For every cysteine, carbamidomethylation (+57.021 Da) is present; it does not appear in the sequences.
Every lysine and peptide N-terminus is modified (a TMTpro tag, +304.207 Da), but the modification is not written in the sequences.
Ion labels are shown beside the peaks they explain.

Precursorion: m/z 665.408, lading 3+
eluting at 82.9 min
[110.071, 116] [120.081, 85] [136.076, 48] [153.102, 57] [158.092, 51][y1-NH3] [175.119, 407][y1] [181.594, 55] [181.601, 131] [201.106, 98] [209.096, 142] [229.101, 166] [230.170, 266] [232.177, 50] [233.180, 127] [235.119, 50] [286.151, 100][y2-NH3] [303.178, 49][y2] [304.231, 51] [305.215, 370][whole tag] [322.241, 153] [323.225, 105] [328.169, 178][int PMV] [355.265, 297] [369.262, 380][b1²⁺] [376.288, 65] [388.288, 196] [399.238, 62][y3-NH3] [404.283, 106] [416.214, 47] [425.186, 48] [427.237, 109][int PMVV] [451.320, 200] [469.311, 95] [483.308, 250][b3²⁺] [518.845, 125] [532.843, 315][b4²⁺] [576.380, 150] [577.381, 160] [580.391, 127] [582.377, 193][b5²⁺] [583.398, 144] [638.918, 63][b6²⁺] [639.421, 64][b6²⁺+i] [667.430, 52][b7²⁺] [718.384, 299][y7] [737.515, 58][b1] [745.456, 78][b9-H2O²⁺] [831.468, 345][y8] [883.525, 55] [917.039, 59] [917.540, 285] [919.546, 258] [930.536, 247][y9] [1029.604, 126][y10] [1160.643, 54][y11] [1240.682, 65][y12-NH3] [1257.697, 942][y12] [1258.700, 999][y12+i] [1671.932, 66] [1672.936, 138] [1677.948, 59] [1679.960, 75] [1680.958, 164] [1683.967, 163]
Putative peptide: KPMVVLGSSALQR (prob. 0.99)
Monoisotopic mass: 1993.2003 Da | Bonds covered: 9 of 12 | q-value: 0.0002 | Taxon: Mus musculus | Measured neutral mass: 1993.202 Da | Residues the ladder does not order: S8-L11

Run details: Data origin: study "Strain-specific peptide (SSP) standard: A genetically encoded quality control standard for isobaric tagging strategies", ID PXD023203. Biological source: Mus musculus. Experimental condition: material: liver; mixed channels: liver from 8 mouse strains (129S1/SvImJ, A/J, C57BL/6J, CAST/EiJ, NOD/ShiLtJ, NZO/HlLtJ, PWK/PhJ, WSB/EiJ). The protease here was trypsin. Mass spectrometer: Orbitrap Eclipse. Fragmentation method: HCD.